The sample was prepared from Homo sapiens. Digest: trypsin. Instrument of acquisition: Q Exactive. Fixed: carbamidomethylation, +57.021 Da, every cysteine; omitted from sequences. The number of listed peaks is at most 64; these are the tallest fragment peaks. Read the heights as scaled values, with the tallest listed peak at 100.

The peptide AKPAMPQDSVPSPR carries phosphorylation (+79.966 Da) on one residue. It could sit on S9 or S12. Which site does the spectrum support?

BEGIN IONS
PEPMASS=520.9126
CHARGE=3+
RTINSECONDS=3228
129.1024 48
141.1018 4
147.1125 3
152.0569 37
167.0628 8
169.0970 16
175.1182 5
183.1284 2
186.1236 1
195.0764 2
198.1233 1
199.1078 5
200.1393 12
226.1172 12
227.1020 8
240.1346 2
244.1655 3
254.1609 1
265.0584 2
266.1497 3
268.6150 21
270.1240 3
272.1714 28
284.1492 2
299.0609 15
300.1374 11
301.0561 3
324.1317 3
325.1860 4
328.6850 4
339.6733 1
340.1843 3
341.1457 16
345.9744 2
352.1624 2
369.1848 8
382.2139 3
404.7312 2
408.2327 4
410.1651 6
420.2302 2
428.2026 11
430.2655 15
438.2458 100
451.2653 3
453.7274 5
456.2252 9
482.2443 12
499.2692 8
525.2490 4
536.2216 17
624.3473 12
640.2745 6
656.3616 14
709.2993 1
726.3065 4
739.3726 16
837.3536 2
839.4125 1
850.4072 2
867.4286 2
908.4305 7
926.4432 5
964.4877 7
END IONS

The modification is located at S12, i.e. AKPAMPQDSVPS[Phospho]PR. The signal assigned to y4^2+ at 268.6150, y4 at 536.2216 and b9 at 926.4432 is compatible with S12 and not with S9.

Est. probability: 99%
Annotated peaks: internal-PA-28 at 141.1018, internal-PA at 169.0970, y1 at 175.1182, internal-PQ-28 at 198.1233, b2 at 200.1393, internal-PQ at 226.1172, y2-18 at 254.1609, internal-PS[Phospho] at 265.0584, y4^2+ at 268.6150, y2 at 272.1714, internal-PAM at 300.1374, internal-PQD at 341.1457, y4-98 at 438.2458, b5-17 at 482.2443, b5 at 499.2692, internal-PAMPQ at 525.2490, y4 at 536.2216, y6-98 at 624.3473, internal-PAMPQD at 640.2745, y7-98 at 739.3726, y7 at 837.3536, b8 at 839.4125, y8-98 at 867.4286, b9-18 at 908.4305, b9 at 926.4432, y9-98 at 964.4877